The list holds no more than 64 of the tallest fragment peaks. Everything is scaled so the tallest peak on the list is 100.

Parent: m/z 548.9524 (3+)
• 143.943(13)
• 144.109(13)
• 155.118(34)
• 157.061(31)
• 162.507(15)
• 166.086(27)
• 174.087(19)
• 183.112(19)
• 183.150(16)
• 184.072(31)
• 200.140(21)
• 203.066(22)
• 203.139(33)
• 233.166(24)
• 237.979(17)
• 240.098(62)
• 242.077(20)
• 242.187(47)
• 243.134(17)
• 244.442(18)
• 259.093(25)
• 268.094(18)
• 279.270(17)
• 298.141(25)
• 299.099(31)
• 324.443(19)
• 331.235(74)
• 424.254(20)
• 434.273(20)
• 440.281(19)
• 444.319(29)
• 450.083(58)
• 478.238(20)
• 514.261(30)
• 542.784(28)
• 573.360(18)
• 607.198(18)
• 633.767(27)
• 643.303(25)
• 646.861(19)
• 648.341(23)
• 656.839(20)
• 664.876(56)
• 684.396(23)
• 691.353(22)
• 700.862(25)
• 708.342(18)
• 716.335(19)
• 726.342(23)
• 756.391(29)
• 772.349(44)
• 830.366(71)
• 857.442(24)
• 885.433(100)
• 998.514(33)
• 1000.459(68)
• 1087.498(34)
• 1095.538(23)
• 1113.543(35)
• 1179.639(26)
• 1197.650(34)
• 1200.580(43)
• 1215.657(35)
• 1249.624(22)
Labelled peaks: 174.09 = a3, 184.07 = b3-H2O, 203.14 = y2, 299.10 = b4-H2O, 331.24 = y3, 444.32 = y4, 514.26 = internal-DLER, 573.36 = y5, 664.88 = y11 2+, 684.40 = y6-H2O, 830.37 = b8, 1197.65 = y10-H2O, 1215.66 = y10
Likeliest peptide: GGSDLERDLEEIKAL
Match confidence: 0.99
Modifications: none; Theoretical neutral mass: 1643.8366 Da; Intensity explained: 26%; Bonds covered: 7 of 14; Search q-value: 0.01; Species: Caenorhabditis elegans; Measured neutral mass: 1643.835 Da; Order not fixed by the main ion series: G1-D4, E6-D8, L9-E10, A14-L15

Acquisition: Derived from Caenorhabditis elegans. Experimental condition: strain: syp-4::ha(ie29); gfp::cosa-1(meIs8); genotype: HA-tagged SYP-4, GFP-tagged COSA-1; material: meiotic nuclei from germline; time: young adult (48 hours after L1); medium: peptone-enriched nematode growth medium with E. coli OP50; treatment: bait: anti-HA antibody (SYP-4::HA); extract: anti-HA immunoprecipitation, in-gel digestion. Peptides were produced with chymotrypsin as the protease.